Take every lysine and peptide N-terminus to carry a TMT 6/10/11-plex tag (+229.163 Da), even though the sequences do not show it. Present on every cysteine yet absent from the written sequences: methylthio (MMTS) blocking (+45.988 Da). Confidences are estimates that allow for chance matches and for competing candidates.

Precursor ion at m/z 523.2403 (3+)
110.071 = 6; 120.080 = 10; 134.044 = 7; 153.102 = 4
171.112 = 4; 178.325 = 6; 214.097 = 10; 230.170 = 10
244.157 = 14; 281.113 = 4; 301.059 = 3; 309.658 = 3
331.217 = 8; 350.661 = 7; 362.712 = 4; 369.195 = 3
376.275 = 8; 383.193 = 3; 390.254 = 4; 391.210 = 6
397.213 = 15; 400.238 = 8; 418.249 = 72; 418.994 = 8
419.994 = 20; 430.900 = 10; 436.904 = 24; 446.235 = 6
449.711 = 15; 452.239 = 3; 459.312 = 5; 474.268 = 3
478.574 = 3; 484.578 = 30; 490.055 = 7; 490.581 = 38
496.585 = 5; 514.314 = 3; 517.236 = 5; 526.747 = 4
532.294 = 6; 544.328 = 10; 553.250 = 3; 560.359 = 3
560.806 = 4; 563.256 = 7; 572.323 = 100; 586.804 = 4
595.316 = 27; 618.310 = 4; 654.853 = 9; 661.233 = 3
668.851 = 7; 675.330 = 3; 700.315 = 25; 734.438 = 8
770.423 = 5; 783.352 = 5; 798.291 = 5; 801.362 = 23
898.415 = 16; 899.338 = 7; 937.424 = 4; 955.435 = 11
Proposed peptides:
* TSPGPTHRGS(+79.97)FD	99%
Calculated monoisotopic mass: 1566.7031 Da
Mass error: -2.6 ppm
Intensity explained: 64%
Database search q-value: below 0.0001
Neutral mass: 1566.699 Da
Residues the ladder does not order: P3-G4
Explained peaks: 110.071 = immonium H, 120.080 = immonium F, 134.044 = y1+, 230.170 = tag ion, 281.113 = y2+, 331.217 = b1+, 350.661 = y6-H3PO4++, 390.254 = a2+, 400.238 = b2-H2O+, 418.249 = b2+, 449.711 = y8-H3PO4++, 490.581 = parent-H3PO4+++, 517.236 = parent-H2O+++, 526.747 = y10-H3PO4++, 532.294 = b8++, 544.328 = a4+, 560.806 = b9++, 563.256 = y5-H3PO4+, 572.323 = b4+, 595.316 = b10-H3PO4++, 661.233 = y5+, 668.851 = b11-H3PO4++, 700.315 = y6-H3PO4+, 770.423 = b6+, 798.291 = y6+, 801.362 = y7-H3PO4+, 898.415 = y8-H3PO4+, 899.338 = y7+, 955.435 = y9-H3PO4+

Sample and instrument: The sample was prepared from Mus musculus. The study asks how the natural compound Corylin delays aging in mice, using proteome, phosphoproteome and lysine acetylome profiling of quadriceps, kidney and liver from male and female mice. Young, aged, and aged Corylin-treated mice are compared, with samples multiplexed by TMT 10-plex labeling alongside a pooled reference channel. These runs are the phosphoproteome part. Experimental condition: strain: C57BL/6J; material: quadriceps muscle; extract: TiO2 phosphopeptide enrichment (acetyl-lysine flow-through); sex: female; mixed groups: young, aged, aged + Corylin, pooled reference. Protease for the digest: trypsin. Which instrument? Orbitrap Fusion Lumos.